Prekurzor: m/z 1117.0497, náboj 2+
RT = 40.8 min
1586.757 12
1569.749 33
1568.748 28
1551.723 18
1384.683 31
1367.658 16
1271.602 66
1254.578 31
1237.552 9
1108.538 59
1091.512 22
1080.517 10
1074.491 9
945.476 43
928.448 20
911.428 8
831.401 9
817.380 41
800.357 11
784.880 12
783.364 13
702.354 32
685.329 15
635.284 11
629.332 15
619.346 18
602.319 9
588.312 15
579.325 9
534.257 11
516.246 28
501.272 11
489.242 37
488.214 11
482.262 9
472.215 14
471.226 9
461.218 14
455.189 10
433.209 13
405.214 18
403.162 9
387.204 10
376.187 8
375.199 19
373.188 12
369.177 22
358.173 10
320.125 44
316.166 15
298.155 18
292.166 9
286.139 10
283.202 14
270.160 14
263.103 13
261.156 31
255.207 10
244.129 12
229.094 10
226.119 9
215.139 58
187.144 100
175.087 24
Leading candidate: TLFDGLW[+15.9949]LYYKDNVNNNK (confidence 90%)
Error: -0.1 ppm; Intensity explained: 76%; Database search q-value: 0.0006; From protein: cellulase (Fjoh_1022, A5FL64); Protein's organism: Flavobacterium johnsoniae; Order not shown by the fragments: T1-L2, F3-G5, N17-K18
Ions assigned: 187.144 = a2, 215.139 = b2, 229.094 = internal NN, 244.129 = y2-17, 261.156 = y2, 263.103 = internal FD, 286.139 = internal DGL, 292.166 = internal YK, 316.166 = internal LW[+15.9949], 320.125 = internal FDG, 358.173 = y3-17, 373.188 = internal GLW[+15.9949], 375.199 = y3, 376.187 = internal LFD, 433.209 = internal LFDG, 472.215 = y4-17, 488.214 = internal DGLW[+15.9949], 489.242 = y4, 516.246 = b5-18, 534.257 = b5, 588.312 = y5, 629.332 = b6-18, 685.329 = y6-17, 702.354 = y6, 784.880 = y12-18(2+), 800.357 = y7-17, 817.380 = y7, 831.401 = b7-18, 928.448 = y8-17, 945.476 = y8, 1091.512 = y9-17, 1108.538 = y9, 1254.578 = y10-17, 1271.602 = y10, 1367.658 = y11-17, 1384.683 = y11, 1568.748 = y12-18, 1569.749 = y12-18+i, 1586.757 = y12

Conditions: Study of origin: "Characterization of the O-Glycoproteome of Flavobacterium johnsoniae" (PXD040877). The sample derives from Flavobacterium johnsoniae UW101. Recorded for this sample: strain: UW101; extract: SDS-PAGE gel bands, trypsin digest. Proteins were proteolysed with trypsin. The spectra were recorded on Orbitrap Fusion Lumos.